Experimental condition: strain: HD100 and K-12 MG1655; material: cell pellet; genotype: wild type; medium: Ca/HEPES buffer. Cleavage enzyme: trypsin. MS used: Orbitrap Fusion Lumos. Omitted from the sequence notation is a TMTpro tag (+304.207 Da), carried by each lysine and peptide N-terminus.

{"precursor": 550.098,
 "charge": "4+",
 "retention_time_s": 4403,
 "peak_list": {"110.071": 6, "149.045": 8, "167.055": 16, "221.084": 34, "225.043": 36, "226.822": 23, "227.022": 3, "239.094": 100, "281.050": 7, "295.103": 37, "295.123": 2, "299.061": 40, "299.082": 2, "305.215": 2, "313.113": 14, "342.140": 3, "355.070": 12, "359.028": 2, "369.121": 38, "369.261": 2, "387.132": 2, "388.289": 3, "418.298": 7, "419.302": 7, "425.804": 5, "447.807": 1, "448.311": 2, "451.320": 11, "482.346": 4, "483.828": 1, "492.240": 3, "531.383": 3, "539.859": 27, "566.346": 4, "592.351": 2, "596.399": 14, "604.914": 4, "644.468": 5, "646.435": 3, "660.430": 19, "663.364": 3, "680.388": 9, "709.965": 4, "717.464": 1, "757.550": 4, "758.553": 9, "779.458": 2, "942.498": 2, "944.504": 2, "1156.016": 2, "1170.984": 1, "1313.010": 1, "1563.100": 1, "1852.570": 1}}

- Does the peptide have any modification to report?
  No, there is none to report.

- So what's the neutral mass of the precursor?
  That works out to 2196.363 Da: (m/z − 1.00728) × 4.

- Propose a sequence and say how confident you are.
  KLIDLQVVNDK
Posterior probability: 0.99
Next best: n/a

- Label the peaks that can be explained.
  cleaved tag = 305.215, b1 2+ = 369.261, b2 2+ = 425.804, y1 = 451.320, b3 2+ = 482.346, b4 2+ = 539.859, y2 = 566.346, b5 2+ = 596.399, b6 2+ = 660.430, y3-NH3 = 663.364, y3 = 680.388, b7 2+ = 709.965, y4 = 779.458

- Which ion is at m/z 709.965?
  At m/z 709.965: b7 2+, corresponding to the first 7 residues (KLIDLQV), charge 2+.

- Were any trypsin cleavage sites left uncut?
  The sequence shows 1: after K1.

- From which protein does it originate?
  Uncharacterized protein (Bd0086, Q6MRJ3), residues 440 to 450.